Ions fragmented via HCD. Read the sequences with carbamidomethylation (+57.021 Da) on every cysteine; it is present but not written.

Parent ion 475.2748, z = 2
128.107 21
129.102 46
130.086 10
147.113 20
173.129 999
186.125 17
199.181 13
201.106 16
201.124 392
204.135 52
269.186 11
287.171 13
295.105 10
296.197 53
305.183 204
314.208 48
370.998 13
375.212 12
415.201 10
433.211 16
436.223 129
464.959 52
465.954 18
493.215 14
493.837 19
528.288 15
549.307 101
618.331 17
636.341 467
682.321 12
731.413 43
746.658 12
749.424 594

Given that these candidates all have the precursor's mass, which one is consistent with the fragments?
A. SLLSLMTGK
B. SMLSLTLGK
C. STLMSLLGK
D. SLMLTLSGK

Answer: A (SLLSLMTGK). A count of matched b and y ions gives 10 for A, 2 for B, 3 for C and 5 for D.

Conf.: almost certain
Ion assignments: {"y1-H2O+": 129.10, "y1-NH3+": 130.09, "y1+": 147.11, "a2+": 173.13, "y2-H2O+": 186.13, "b2+": 201.12, "y2+": 204.14, "y3-H2O+": 287.17, "b3-H2O+": 296.20, "y3+": 305.18, "b3+": 314.21, "y7++": 375.21, "SLMT internal": 433.21, "y4+": 436.22, "y5+": 549.31, "y6-H2O+": 618.33, "y6+": 636.34, "y7-H2O+": 731.41, "y7+": 749.42}